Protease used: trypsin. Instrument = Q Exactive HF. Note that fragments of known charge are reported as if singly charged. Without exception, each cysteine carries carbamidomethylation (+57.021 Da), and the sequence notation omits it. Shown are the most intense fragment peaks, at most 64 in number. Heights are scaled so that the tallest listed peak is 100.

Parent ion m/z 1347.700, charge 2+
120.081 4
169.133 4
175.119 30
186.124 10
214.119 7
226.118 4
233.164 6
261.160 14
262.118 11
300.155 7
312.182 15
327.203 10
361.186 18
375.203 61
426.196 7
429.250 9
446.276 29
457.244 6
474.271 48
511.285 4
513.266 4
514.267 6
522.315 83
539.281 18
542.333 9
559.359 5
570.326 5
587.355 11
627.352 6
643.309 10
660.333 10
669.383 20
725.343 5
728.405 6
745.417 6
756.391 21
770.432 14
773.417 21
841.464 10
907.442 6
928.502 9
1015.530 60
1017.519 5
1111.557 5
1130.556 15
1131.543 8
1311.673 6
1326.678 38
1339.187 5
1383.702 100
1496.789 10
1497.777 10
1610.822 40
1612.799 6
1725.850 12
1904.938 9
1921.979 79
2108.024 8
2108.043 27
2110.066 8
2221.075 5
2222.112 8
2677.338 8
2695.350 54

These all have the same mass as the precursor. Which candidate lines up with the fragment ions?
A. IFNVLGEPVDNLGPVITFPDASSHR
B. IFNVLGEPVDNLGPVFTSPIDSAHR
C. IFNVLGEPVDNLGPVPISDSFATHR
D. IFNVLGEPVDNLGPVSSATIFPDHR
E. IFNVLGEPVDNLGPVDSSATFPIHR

E, sequence IFNVLGEPVDNLGPVDSSATFPIHR.

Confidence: near certain, 99%
Matched peaks: 120.081 [Imm-F], 175.119 [y1], 186.124 [int(NV-28)], 214.119 [int(NV)], 233.164 [a2], 261.160 [b2], 262.118 [int(FN)], 300.155 [int(LGE)], 312.182 [y2], 327.203 [int(NVL)], 361.186 [int(FNV)], 375.203 [b3], 426.196 [int(PVDN)], 446.276 [a4], 457.244 [b4-17], 474.271 [b4], 522.315 [y4], 539.281 [int(PVDNL)], 559.359 [a5], 570.326 [b5-17], 587.355 [b5], 627.352 [b6-17], 669.383 [y5], 756.391 [b7-17], 770.432 [y6], 773.417 [b7], 841.464 [y7], 928.502 [y8], 1015.530 [y9], 1130.556 [y10], 1326.678 [y12], 1339.187 [parent-17^2+], 1383.702 [y13], 1496.789 [y14], 1610.822 [y15], 1725.850 [y16], 1904.938 [y18-17], 1921.979 [y18], 2108.043 [y20]